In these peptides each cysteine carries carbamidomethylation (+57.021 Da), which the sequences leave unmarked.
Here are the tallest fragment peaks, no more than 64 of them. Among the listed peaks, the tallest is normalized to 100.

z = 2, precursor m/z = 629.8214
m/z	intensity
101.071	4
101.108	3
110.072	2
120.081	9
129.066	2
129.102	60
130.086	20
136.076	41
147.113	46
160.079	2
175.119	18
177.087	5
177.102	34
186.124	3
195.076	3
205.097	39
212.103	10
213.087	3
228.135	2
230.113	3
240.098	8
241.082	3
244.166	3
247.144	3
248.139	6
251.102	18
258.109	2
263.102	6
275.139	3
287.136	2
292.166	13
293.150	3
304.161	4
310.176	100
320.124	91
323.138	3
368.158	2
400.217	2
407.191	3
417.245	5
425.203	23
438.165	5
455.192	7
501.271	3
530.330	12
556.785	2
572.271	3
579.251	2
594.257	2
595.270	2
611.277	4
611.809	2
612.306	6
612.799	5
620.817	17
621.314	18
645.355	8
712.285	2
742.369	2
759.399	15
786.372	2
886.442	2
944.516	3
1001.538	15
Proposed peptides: {"QEGGKNDLLER": "confident"}
PTMs: none
Mass error: -2.4 ppm
Share of listed intensity explained: 20%
Bond coverage: 8 of 10
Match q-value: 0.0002
Species: Neurospora crassa
Neutral mass: 1257.628 Da
Stretches of unproven order: Q1-E2, G4-K5
Ions assigned:
101.071	4	a1+
101.108	3	Imm-K
110.072	2	none
120.081	9	none
129.066	2	none
129.102	60	none
130.086	20	none
136.076	41	none
147.113	46	none
160.079	2	none
175.119	18	y1+
177.087	5	none
177.102	34	none
186.124	3	none
195.076	3	none
205.097	39	none
212.103	10	none
213.087	3	none
228.135	2	none
230.113	3	a2+
240.098	8	b2-H2O+
241.082	3	b2-NH3+
244.166	3	none
247.144	3	none
248.139	6	none
251.102	18	none
258.109	2	b2+
263.102	6	none
275.139	3	none
287.136	2	a3+
292.166	13	none
293.150	3	none
304.161	4	y2+
310.176	100	none
320.124	91	none
323.138	3	none
368.158	2	none
400.217	2	y3-NH3+
407.191	3	none
417.245	5	y3+
425.203	23	none
438.165	5	none
455.192	7	none
501.271	3	y9++
530.330	12	y4+
556.785	2	y10-H2O++
572.271	3	none
579.251	2	none
594.257	2	none
595.270	2	none
611.277	4	none
611.809	2	none
612.306	6	none
612.799	5	none
620.817	17	prec-H2O++
621.314	18	prec-NH3++
645.355	8	y5+
712.285	2	b7-NH3+
742.369	2	y6-NH3+
759.399	15	y6+
786.372	2	none
886.442	2	none
944.516	3	y8+
1001.538	15	y9+

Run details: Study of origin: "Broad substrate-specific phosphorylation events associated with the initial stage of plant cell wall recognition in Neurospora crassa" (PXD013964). The sample analysed here came from Neurospora crassa. Experimental condition: strain: FGSC 2489; genotype: wild type; medium: Vogel's salts, pre-grown on 2% sucrose; treatment: glucomannodextrins; dose: 2 mM; time: 2 minute. The sample was digested using trypsin. MS/MS acquired on Q Exactive.